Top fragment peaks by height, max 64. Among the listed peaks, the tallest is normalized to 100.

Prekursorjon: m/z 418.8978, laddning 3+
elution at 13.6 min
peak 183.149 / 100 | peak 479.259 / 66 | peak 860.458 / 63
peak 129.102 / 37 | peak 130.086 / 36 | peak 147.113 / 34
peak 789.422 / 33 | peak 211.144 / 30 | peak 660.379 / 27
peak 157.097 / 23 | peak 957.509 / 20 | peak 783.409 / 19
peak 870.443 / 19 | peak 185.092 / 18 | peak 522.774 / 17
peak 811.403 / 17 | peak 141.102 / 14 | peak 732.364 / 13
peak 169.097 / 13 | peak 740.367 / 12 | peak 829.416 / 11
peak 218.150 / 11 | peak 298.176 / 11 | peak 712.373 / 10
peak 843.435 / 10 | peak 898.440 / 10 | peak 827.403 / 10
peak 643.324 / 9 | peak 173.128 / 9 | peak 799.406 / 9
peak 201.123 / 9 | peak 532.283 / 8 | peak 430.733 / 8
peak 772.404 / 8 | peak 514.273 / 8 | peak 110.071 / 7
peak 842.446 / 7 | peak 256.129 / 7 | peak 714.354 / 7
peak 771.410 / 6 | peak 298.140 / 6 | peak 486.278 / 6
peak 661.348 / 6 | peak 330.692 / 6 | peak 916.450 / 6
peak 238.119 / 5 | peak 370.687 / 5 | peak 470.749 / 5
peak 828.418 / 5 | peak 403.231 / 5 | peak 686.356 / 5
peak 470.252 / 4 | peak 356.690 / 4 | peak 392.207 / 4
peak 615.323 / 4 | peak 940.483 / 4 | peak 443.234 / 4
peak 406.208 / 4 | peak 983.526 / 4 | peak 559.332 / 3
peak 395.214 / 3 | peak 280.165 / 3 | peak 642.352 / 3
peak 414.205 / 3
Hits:
1) PLSPAETRGGAAK (almost certain)
Modified residues: none; Calculated monoisotopic mass: 1253.6728 Da; Error: -1.0 ppm; Explained intensity: 72%; Bonds covered: 9 of 12; Neutral mass: 1253.672 Da
Peak identities: 129.102 is y1-H2O+, 130.086 is y1-NH3+, 141.102 is int(PA-CO), 147.113 is y1+, 157.097 is int(SP-CO), 169.097 is int(PA), 183.149 is a2+, 185.092 is int(SP), 201.123 is y2-NH3+, 211.144 is b2+, 218.150 is y2+, 238.119 is int(SPA-H2O), 256.129 is int(SPA), 298.140 is int(PAE), 298.176 is b3+, 330.692 is y7++, 395.214 is y8++, 403.231 is y5+, 430.733 is y9++, 470.252 is y10-H2O++, 470.749 is y10-NH3++, 479.259 is y10++, 522.774 is y11++, 559.332 is y6+, 660.379 is y7+, 771.410 is y8-H2O+, 789.422 is y8+, 842.446 is y9-H2O+, 843.435 is y9-NH3+, 860.458 is y9+, 940.483 is y10-NH3+, 957.509 is y10+

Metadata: Sample conditions: run type: standard. MS/MS fragmentation: HCD. These are synthetic peptides, not a digest.